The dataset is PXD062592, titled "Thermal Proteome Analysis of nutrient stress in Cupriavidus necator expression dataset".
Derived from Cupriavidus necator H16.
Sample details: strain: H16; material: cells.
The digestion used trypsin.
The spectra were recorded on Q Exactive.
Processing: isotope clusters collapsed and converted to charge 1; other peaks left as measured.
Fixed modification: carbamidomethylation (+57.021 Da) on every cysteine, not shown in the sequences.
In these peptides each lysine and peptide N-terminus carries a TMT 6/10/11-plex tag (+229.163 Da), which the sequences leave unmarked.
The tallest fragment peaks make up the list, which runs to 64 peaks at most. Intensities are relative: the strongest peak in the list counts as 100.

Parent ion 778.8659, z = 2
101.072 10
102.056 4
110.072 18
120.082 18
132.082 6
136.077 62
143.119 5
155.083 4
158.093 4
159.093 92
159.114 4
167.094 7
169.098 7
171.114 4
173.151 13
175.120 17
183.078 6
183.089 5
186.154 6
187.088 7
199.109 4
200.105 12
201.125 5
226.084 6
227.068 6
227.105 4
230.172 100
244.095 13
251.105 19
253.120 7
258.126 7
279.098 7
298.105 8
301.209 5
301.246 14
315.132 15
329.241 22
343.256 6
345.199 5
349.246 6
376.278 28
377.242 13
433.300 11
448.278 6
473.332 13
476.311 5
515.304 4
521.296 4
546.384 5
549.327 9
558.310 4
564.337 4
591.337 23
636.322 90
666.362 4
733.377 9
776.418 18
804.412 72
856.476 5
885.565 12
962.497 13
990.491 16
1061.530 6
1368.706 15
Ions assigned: 253.120 [y2 +YA] | 377.242 [b1 +F] | 521.296 [b3 +SG] | 636.322 [b4 +D] | 733.377 [b5 +P] | 804.412 [b6 +A] | 990.491 [b7 +W] | 1061.530 [b8 +A] | 349.246 [a1] | 776.418 [a6] | 962.497 [a7] | 169.098 [PA internal] | 200.105 [AQ internal] | 244.095 [QD internal] | 251.105 [DY-CO internal] | 258.126 [AW internal] | 279.098 [DY internal] | 315.132 [AQD internal] | 101.072 [imm(Q)] | 120.082 [imm(F)] | 136.077 [imm(Y)] | 159.093 [imm(W)] | 230.172 [tag ion]
Match: FSGDPAWAQDYA
Confidence in the match: 99%
Alternative assignments: none found
Modified residues: only the fixed ones | Molecular formula: C69[13C]4H98N15[15N]O22 | Calculated monoisotopic mass: 1555.7146 Da | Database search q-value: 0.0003 | Source protein: Uncharacterized protein (H16_A2791, Q0K801) | Taxon: Cupriavidus necator | Specificity: one end was not made by the enzyme | Order not fixed by the main ion series: S2-G3, Q9-D10, Y11-A12